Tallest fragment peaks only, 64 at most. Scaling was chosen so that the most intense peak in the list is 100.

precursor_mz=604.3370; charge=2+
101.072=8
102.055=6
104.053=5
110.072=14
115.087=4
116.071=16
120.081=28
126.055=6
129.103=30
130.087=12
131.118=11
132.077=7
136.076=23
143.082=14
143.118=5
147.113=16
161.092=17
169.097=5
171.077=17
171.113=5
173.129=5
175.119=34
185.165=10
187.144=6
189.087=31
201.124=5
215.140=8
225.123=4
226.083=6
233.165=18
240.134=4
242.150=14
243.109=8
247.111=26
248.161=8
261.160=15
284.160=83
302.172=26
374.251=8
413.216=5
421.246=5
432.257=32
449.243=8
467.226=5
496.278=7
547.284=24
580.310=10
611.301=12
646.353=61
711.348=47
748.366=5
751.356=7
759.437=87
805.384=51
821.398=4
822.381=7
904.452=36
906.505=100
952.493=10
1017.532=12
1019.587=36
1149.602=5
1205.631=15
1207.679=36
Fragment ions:
175.119: y1 +R
432.257: y3 +KE
547.284: y4 +D
646.353: y5 +V
759.437: y6 +L
906.505: y7 +F
1019.587: y8 +L
189.087: b2 +ST
302.172: b3 +L
449.243: b4 +F
171.077: b2-H2O
284.160: b3-H2O
161.092: a2
421.246: a4
187.144: int TL-CO
215.140: int TL
233.165: int LF-CO
261.160: int LF
102.055: Imm-E
120.081: Imm-F
Rank 1: STLFLVDKER (99%)
Modified residues: none; Chemical formula: C54H90N14O17; Calculated monoisotopic mass: 1206.6608 Da; Error: -1.2 ppm; Intensity explained: 54%; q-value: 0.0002; Order not fixed by the main ion series: S1-T2, K8-E9

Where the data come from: The origin of the sample is Trypanosoma brucei. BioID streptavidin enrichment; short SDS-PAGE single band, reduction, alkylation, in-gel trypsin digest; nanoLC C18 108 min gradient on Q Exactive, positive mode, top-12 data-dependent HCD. Experimental condition: material: cells; time: bloodstream form. Proteolysis: trypsin. The instrument was Q Exactive. Peaks come from MaxQuant's processed lists, in which most multiply charged fragments are given as 1+.